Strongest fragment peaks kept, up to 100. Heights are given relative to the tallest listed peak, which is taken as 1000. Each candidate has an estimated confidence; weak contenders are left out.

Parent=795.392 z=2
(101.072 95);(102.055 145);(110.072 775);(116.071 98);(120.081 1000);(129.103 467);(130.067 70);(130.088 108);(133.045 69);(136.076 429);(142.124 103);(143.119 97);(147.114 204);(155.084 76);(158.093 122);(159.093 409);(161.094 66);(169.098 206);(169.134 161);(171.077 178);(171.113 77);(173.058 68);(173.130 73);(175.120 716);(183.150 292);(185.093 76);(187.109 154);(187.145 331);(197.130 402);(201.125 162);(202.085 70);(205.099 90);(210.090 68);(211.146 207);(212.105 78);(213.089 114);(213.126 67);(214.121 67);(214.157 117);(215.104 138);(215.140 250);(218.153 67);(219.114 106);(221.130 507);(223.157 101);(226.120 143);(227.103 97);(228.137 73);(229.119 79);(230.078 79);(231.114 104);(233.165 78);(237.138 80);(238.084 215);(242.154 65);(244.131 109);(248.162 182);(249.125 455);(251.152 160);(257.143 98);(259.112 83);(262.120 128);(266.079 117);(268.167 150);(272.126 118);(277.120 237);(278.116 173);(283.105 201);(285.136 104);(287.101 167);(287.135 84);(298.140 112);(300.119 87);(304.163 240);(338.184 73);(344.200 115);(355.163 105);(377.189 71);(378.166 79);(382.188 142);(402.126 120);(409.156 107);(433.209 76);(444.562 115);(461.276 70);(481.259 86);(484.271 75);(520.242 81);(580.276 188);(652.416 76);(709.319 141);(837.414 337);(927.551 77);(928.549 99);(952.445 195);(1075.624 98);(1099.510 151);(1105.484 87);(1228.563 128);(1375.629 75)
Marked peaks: 120.081 -> immonium F, 175.120 -> y1, 197.130 -> b2-H2O, 837.414 -> y6, 187.145 -> a2, 215.140 -> b2, 304.163 -> y2, 952.445 -> y7, 580.276 -> y4, 1099.510 -> y8, 102.055 -> immonium E, 709.319 -> y5, 1228.563 -> y9, 158.093 -> y1-NH3, 344.200 -> b3-H2O, 287.135 -> y2-NH3, 520.242 -> internal EFDK, 378.166 -> internal TFE, 433.209 -> y3, 1375.629 -> y10
Putative IDs:
1. ITFEFDKEFEER, near certain
Formula: C73H104N16O24 | Share of listed intensity explained: 30% | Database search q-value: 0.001 | Neutral mass: 1588.769 Da | Order taken from the database: I1-T2

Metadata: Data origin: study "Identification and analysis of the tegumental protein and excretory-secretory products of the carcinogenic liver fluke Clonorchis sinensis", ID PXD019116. The study's record names Rattus norvegicus and Clonorchis sinensis. Recorded for this sample: time: adult stage. The proteins were cleaved with trypsin. Run on LTQ Orbitrap Elite.